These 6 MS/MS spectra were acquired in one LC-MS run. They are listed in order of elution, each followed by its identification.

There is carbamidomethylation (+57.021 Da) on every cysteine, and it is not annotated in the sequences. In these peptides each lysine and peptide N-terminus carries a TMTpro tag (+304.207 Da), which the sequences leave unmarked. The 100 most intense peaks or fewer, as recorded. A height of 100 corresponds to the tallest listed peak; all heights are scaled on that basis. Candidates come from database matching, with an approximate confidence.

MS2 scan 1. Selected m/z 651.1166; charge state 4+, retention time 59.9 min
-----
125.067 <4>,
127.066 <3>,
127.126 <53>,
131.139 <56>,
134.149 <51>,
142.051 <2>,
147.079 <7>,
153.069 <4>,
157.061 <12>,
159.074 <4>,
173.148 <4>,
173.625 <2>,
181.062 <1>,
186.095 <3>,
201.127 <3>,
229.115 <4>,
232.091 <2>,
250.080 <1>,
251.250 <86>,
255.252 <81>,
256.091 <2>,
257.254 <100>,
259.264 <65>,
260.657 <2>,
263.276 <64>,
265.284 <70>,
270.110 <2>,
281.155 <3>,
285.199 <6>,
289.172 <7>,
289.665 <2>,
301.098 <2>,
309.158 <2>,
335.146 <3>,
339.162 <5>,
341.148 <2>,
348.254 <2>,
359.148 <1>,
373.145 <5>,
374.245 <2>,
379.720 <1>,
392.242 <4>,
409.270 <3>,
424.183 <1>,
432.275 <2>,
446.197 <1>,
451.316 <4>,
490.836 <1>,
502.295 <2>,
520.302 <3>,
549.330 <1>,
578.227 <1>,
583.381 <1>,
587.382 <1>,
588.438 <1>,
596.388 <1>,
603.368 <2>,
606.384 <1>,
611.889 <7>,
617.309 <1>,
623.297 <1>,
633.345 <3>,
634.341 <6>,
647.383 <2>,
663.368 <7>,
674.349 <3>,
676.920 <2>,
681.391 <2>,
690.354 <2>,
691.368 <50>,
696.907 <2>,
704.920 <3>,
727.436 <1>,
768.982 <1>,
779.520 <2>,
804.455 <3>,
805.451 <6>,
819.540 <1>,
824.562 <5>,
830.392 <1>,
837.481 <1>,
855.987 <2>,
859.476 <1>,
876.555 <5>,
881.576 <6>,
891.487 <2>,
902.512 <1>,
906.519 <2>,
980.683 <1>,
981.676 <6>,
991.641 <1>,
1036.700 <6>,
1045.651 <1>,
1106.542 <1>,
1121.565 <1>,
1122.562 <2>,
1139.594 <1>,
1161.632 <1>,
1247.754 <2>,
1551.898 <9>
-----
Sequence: SQGGGLSSSGAGEGQGPKK
Probability: 0.90
Molecular formula: C91[13C]21H188N26[15N]6O37
Measured neutral mass: 2600.437 Da
Order taken from the database: S8-G10, G12-E13, Q15-G16, P17-K18
Ions assigned:
451.316  y1
980.683  y3
490.836  y3²⁺
583.381  y5²⁺
611.889  y6²⁺
704.920  y8²⁺
855.987  y12²⁺
392.242  b1
520.302  b2
634.341  b4
691.368  b5
804.455  b6
891.487  b7
1122.562  b10
603.368  y6-NH3²⁺
502.295  b2-H2O
617.309  b4-NH3
674.349  b5-NH3
549.330  a3
663.368  a5
127.126  reporter ion
131.139  reporter ion
134.149  reporter ion

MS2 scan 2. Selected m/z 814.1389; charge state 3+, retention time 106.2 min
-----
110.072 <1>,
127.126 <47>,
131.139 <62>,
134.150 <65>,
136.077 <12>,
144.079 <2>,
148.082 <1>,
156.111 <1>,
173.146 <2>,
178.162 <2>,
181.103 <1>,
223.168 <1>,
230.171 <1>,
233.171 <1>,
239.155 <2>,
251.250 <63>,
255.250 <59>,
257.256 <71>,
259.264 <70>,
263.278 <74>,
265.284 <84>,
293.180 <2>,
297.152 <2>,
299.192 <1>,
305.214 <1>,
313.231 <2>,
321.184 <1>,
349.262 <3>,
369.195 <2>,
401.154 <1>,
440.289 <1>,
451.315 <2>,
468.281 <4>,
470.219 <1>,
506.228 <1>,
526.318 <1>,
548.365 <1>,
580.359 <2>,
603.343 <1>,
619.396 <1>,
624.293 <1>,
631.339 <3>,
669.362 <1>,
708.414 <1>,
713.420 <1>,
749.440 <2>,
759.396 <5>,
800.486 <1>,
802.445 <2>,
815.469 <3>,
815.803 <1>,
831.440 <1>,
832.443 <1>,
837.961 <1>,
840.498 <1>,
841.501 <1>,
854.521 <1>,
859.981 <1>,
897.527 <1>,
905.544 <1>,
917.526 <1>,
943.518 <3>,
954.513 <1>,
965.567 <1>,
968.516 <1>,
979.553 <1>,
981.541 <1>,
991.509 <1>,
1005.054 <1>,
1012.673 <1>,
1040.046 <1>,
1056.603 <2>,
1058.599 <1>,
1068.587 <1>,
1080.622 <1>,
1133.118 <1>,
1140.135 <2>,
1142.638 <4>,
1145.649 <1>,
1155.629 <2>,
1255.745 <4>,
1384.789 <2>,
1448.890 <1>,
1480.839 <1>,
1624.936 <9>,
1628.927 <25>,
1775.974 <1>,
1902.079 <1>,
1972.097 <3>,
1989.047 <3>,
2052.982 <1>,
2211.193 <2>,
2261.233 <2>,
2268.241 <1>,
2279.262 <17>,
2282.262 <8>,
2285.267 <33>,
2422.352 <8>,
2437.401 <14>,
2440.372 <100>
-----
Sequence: YYQAILEENKEK
Probability: 0.90
Molecular formula: C93[13C]21H181N19[15N]6O32
Measured neutral mass: 2439.395 Da
Order taken from the database: A4-I5, E8-K10
Ions assigned:
451.315  y1
580.359  y2
1255.745  y5
1384.789  y6
749.440  y7²⁺
468.281  b1
631.339  b2
759.396  b3
943.518  b5
1056.603  b6
1480.839  y7-NH3
603.343  a2
2440.372  prec
136.077  imm Y
305.214  whole tag
127.126  reporter ion
131.139  reporter ion
134.150  reporter ion

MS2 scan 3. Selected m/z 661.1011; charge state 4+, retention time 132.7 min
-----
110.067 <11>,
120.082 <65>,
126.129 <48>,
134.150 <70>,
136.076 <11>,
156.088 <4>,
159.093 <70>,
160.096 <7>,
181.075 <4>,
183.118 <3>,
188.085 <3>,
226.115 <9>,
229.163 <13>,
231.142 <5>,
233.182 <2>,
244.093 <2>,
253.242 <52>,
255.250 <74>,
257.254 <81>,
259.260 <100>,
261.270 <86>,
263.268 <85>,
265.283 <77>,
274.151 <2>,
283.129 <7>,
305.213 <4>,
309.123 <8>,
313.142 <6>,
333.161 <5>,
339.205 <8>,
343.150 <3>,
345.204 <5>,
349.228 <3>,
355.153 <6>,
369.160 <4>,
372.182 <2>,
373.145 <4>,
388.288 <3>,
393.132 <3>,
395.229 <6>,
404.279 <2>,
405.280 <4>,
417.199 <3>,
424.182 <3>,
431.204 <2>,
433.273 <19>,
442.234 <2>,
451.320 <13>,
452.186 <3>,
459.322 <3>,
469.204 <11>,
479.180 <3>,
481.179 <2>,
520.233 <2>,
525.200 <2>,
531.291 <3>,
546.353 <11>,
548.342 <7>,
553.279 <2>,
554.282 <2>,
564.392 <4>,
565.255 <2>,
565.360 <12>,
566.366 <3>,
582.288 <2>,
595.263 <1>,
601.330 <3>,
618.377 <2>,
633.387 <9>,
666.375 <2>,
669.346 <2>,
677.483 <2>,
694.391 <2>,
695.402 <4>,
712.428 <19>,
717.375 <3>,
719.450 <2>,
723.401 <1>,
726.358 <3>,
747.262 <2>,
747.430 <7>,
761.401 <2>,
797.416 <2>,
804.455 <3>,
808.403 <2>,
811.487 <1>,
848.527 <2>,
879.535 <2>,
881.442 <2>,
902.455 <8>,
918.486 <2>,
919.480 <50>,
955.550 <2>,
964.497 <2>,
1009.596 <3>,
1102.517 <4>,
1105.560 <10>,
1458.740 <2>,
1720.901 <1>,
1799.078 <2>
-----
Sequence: QLSNGDWPQENISGVFNK
Probability: 0.99
Molecular formula: C105[13C]14H183N27[15N]4O36
Measured neutral mass: 2640.375 Da
Order taken from the database: P8-I12, S13-G14
Ions assigned:
451.320  y1
565.360  y2
712.428  y3
811.487  y4
955.550  y6
433.273  b1
546.353  b2
633.387  b3
747.430  b4
804.455  b5
919.480  b6
1105.560  b7
548.342  y2-NH3
695.402  y3-NH3
902.455  b6-NH3
405.280  a1
469.204  int PQEN
582.288  int PQENI
120.082  imm F
159.093  imm W
305.213  whole tag
126.129  reporter ion
134.150  reporter ion
160.096  imm W+i
566.366  y2+i

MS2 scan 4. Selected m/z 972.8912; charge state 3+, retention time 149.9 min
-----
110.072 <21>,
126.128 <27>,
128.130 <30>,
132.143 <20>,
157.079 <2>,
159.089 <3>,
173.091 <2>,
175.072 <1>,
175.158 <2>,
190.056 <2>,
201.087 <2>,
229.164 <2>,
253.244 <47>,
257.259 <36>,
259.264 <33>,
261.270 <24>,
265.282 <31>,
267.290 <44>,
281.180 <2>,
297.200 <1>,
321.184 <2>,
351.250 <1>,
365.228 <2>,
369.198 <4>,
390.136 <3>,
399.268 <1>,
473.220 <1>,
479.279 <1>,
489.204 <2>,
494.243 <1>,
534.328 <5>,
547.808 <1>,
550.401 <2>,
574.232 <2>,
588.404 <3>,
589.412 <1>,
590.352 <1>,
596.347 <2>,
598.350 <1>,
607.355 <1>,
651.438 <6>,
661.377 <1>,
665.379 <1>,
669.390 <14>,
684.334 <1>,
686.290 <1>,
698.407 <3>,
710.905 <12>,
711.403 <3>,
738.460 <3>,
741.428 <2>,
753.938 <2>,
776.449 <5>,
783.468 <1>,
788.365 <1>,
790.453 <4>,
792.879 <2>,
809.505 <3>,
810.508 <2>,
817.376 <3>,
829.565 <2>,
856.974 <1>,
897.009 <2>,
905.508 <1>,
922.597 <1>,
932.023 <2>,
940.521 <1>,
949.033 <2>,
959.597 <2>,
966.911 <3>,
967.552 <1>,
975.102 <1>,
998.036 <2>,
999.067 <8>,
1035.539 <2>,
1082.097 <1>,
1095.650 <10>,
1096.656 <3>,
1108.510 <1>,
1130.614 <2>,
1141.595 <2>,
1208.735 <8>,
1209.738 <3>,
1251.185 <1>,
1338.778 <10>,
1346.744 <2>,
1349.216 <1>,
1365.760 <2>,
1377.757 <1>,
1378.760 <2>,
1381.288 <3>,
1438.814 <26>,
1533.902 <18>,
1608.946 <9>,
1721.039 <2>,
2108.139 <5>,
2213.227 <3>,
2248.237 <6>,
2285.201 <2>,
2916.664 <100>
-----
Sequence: LAVLQEHLETLGPSSDLASTVK
Probability: 0.99
Molecular formula: C117[13C]14H220N28[15N]4O41
Measured neutral mass: 2915.652 Da
Order taken from the database: L1-V3, L4-H7, P13-S14, T20-K22
Ions assigned:
651.438  y3
738.460  y4
809.505  y5
922.597  y6
1365.760  y11
790.453  y13²⁺
588.404  b3
1095.650  b7
1208.735  b8
669.390  b9²⁺
1438.814  b10
776.449  b11²⁺
1608.946  b12
897.009  b14²⁺
940.521  b15²⁺
998.036  b16²⁺
2108.139  b17
1035.539  y17-H2O²⁺
596.347  b8-NH3²⁺
710.905  b10-H2O²⁺
1533.902  b11-H2O
932.023  b15-NH3²⁺
2248.237  b19-H2O
2916.664  prec
110.072  imm H
126.128  reporter ion
128.130  reporter ion
132.143  reporter ion
589.412  b3+i
711.403  b10-H2O²⁺+i
810.508  y5+i
1096.656  b7+i
1209.738  b8+i

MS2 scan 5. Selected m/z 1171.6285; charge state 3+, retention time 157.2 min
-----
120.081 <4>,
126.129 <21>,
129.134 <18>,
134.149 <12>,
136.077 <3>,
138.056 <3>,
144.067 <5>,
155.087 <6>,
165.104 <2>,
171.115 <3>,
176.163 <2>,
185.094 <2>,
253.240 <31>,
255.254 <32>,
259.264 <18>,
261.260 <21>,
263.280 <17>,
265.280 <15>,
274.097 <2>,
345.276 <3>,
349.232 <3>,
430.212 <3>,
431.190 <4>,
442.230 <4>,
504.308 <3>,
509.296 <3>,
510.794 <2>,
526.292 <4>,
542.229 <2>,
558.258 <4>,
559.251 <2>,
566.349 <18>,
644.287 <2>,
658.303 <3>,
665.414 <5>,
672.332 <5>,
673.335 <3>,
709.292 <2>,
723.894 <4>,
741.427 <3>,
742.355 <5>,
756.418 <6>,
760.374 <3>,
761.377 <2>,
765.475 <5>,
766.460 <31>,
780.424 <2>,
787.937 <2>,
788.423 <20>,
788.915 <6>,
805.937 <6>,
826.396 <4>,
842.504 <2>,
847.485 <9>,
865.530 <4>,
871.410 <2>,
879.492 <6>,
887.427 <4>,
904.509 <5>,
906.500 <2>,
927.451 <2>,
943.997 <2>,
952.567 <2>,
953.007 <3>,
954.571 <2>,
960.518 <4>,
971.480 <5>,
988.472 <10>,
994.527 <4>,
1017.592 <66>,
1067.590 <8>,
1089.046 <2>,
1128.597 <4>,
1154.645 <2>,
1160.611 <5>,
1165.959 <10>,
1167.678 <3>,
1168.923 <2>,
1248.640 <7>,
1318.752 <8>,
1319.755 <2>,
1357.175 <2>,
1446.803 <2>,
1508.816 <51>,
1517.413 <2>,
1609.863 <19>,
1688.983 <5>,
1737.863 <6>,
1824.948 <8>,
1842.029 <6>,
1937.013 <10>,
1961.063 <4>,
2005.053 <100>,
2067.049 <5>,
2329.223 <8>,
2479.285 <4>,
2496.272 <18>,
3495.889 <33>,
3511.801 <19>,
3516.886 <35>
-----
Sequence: AQTLEGLPGFQELSQTPSSAVDSVTVDK
Probability: 0.99
Molecular formula: C141[13C]14H252N34[15N]4O53
Measured neutral mass: 3511.864 Da
Order taken from the database: A1-Q2, T3-E5, P8-F10, E12-L13, S14-Q15, P17-V21, D27-K28
Ions assigned:
566.349  y2
665.414  y3
766.460  y4
865.530  y5
952.567  y6
1067.590  y7
1508.816  y12
1609.863  y13
1824.948  y15
2067.049  y17
2496.272  y21
1248.640  y21²⁺
504.308  b2
847.485  b5
904.509  b6
1017.592  b7
1318.752  b10
1446.803  b11
2005.053  b16
960.518  y16-H2O²⁺
2479.285  y21-NH3
1154.645  b9-NH3
2329.223  b20-H2O
1165.959  prec-NH3³⁺
185.094  int PS
442.230  int PSSAV
559.251  int PGFQE
672.332  int PGFQEL
120.081  imm F
126.129  reporter ion
129.134  reporter ion
134.149  reporter ion
673.335  int PGFQEL+i
1319.755  b10+i

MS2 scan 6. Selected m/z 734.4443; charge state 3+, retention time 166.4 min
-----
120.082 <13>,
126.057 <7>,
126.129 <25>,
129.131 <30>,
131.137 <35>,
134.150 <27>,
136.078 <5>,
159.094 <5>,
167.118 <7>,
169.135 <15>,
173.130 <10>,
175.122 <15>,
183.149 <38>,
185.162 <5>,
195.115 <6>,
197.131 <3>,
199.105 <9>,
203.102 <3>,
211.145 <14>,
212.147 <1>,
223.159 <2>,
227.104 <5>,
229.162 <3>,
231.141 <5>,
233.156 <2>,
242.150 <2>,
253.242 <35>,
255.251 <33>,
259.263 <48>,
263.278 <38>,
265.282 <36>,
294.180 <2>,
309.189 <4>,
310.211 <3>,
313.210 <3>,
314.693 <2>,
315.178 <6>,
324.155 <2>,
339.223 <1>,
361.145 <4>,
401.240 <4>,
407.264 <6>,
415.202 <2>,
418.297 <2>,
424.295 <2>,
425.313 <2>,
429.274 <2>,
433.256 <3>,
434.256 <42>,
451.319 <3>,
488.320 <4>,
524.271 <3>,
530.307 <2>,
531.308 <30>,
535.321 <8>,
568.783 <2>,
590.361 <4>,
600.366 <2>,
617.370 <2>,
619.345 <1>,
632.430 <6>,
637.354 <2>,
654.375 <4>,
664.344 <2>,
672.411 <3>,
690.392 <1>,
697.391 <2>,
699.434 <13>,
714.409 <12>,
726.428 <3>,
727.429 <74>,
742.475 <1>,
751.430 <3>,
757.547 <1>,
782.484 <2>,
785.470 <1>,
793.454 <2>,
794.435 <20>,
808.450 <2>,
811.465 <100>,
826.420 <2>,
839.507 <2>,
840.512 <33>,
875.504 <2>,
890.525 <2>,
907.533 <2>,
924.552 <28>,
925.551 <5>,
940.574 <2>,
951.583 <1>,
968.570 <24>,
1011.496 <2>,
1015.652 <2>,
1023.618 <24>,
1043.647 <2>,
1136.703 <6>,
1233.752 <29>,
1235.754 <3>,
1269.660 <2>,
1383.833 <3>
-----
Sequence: EPPVLQPLVLPPELSIR
Probability: 0.99
Molecular formula: C97[13C]7H174N22[15N]2O27
Measured neutral mass: 2200.311 Da
Order taken from the database: P3-V4, P12-E13, L14-R17
Ions assigned:
488.320  y4
714.409  y6
811.465  y7
924.552  y8
1023.618  y9
1136.703  y10
1233.752  y11
434.256  b1
531.308  b2
727.429  b4
840.512  b5
968.570  b6
697.391  y6-NH3
793.454  y7-H2O
794.435  y7-NH3
672.411  y12-H2O²⁺
600.366  a3
699.434  a4
940.574  a6
183.149  int PL-CO
211.145  int PL
227.104  int PE
242.150  int LQ
294.180  int PPV
310.211  int PVL
324.155  int PPE
407.264  int PPVL
524.271  int PPELS
535.321  int PPVLQ
637.354  int PPELSI
126.129  reporter ion
129.131  reporter ion
131.137  reporter ion
134.150  reporter ion
212.147  int PL+i
925.551  y8+i

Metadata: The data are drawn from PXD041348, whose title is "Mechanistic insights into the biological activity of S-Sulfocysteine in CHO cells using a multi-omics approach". Species sampled: Cricetulus griseus. Sample details: run type: fraction series; strain: CHO-K1 GS; material: cells; extract: tryptic peptides, high pH reversed-phase fraction; fraction: fraction 3. Peptides were produced with trypsin as the protease. The peptides were measured on timsTOF Pro.